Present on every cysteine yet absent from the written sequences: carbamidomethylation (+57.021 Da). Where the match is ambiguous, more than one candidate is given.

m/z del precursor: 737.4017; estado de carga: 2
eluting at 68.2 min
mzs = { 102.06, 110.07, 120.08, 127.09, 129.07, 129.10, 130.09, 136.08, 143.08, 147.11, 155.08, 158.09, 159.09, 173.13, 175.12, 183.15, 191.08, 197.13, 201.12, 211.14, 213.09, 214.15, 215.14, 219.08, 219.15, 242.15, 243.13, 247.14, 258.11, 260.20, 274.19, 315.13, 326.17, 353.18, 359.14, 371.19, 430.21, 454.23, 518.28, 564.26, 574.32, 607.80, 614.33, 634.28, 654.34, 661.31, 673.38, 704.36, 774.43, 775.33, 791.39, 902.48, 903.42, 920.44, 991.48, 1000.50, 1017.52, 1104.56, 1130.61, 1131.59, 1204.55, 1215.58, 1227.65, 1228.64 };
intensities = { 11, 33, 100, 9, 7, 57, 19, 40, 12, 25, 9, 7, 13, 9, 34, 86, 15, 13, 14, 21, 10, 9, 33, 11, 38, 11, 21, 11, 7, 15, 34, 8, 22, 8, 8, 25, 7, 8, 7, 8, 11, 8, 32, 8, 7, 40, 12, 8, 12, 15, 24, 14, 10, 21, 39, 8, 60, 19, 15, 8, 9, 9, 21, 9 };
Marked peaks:
102.06,immonium E
120.08,immonium F
129.10,y1-H2O
130.09,y1-NH3
147.11,y1
219.15,a2
247.14,b2
260.20,y2
315.13,internal NEA
326.17,internal PID
454.23,internal PIDQ
574.32,y5
614.33,y11 2+
673.38,y6
774.43,y7
902.48,y8
1000.50,y9-NH3
1017.52,y9
1130.61,y10
1227.65,y11
Suggested sequence: VFPIDQTVNEAIK (0.99)
Mods: none | Elemental formula: C67H108N16O21 | Share of listed intensity explained: 40% | Bonds covered: 9 of 12 | Order taken from the database: V1-F2, N9-A11
Probably mixed in: LEQLAESWEELK/2 at m/z 737.87, with b2 243.13, b3 371.19, y4 518.28, y5 704.36, y6 791.39, y7 920.44, y8 991.48, y9 1104.56

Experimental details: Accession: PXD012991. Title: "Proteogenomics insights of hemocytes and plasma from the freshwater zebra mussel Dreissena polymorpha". The sample comes from Dreissena polymorpha. Proteogenomic study of zebra mussel hemolymph combining RNA-seq-derived protein databases with shotgun proteomics to discover immune proteins in hemocytes and plasma. Four hemolymph-derived protein samples were analysed. The proteins had been digested by trypsin. Mass spectrometer: Q Exactive.